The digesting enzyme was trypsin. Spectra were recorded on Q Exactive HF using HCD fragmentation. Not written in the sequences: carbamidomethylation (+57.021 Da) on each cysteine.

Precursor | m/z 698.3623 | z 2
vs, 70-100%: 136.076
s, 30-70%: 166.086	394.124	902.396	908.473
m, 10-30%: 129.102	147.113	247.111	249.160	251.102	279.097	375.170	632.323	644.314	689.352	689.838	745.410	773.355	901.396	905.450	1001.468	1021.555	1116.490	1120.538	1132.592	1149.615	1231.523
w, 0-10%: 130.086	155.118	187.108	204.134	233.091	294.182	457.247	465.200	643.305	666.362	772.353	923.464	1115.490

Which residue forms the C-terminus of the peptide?
Lysine, symbol K.

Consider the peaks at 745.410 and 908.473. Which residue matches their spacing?
Subtraction gives 163.063, which matches the residue mass of tyrosine (Y) (163.063).

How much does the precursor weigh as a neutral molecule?
The calculation (m/z − 1.00728) × 2 returns 1394.710 Da.

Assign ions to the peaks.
[(129.102, "y1-H2O"), (130.086, "y1-NH3"), (136.076, "immonium Y"), (147.113, "y1"), (247.111, "b2"), (375.170, "b3"), (632.323, "y5"), (666.362, "precursor-CH4SO++"), (689.352, "precursor-H2O++"), (745.410, "y6"), (908.473, "y7"), (1021.555, "y8"), (1132.592, "y9-NH3"), (1149.615, "y9")]

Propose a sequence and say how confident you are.
VM[Oxidation]QLYLEEQVK - 99%